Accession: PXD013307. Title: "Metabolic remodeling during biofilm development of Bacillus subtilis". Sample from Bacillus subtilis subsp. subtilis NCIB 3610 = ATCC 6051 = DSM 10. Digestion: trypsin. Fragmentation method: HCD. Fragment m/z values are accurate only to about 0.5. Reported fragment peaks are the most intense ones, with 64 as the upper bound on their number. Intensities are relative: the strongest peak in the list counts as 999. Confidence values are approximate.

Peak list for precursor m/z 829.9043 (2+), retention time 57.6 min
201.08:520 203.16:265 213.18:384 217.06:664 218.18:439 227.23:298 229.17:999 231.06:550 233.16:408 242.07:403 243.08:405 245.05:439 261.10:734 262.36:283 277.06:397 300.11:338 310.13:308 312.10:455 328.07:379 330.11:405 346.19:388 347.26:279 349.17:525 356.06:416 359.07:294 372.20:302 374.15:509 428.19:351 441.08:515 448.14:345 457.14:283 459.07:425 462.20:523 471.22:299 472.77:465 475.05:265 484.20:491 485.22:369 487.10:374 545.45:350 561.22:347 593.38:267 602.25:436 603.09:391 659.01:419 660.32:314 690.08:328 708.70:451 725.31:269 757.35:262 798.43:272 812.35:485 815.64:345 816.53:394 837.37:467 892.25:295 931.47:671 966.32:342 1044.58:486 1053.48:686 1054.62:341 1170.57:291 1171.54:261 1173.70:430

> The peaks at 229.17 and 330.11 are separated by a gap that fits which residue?
That is a gap of 100.94, so it matches threonine (T) (residue mass 101.05).

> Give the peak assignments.
349.17 (y3) | 462.20 (y4) | 561.22 (y5) | 837.37 (y7) | 966.32 (y8) | 1053.48 (y9) | 229.17 (b2) | 330.11 (b3) | 459.07 (b4) | 312.10 (b3-H2O) | 201.08 (a2) | 1054.62 (y9 isotope)

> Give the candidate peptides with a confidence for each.
LDTEFSEFEVLMAK
Confidence: 0.99

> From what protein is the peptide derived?
Iron uptake system component EfeM (efeM, P39596), residues 332 to 345.

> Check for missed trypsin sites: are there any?
No site was missed.

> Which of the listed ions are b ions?
b2, b3 and b4.